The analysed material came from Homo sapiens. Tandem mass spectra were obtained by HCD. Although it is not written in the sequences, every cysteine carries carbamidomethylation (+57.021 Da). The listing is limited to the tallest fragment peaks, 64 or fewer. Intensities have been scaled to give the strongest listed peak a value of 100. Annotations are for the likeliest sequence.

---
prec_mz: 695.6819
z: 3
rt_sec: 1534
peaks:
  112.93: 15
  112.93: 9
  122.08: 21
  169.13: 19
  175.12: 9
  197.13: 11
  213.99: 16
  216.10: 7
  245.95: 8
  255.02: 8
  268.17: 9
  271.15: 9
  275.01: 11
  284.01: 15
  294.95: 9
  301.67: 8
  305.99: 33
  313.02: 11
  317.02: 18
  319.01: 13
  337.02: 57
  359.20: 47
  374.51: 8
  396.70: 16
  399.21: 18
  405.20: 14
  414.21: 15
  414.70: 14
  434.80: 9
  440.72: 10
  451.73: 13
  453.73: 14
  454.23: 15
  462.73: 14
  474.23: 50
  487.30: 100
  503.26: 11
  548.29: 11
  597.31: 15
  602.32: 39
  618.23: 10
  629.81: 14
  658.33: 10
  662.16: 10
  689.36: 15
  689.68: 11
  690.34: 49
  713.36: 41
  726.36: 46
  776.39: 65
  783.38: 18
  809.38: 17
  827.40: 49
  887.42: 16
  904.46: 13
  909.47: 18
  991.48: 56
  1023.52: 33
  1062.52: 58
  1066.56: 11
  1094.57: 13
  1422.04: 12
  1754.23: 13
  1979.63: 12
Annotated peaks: y1 +R 175.12 | y3 +PS 359.20 | y4 +K 487.30 | y5 +D 602.32 | y5++ 301.67 | y6 +S 689.36 | y7 +S 776.39 | y8 +Q 904.46 | y9 +S 991.48 | y10 +A 1062.52 | y12++ +PV 629.81 | b2 +[Carbamyl]-AR 271.15 | b3 +Q 399.21 | b5 +PT 597.31 | b6 +E 726.36 | b7 +T 827.40 | b7++ 414.21 | b8++ +P 462.73 | b9 +V 1023.52 | b10 +A 1094.57 | y8-NH3 887.42 | b7-H2O 809.38 | b7-H2O++ 405.20 | b8-H2O++ 453.73 | b8-NH3++ 454.23 | b9-H2O++ 503.26 | b13-NH3++ 690.34 | a10 1066.56 | p-H2O+++ 689.68 | int. PV-CO 169.13 | int. PV 197.13 | int. SQ 216.10 | int. PVA 268.17
Peptide: [Carbamyl]-ARQPTETPVASQSSDKPSR (high)
Mods: carbamylation on the N-terminus; Calculated mass: 2084.0247 Da; Explained intensity: 62%; Cleavages seen: 15 of 18; Precursor neutral mass: 2084.024 Da; Order taken from the database: A1-R2, P4-T5, P17-S18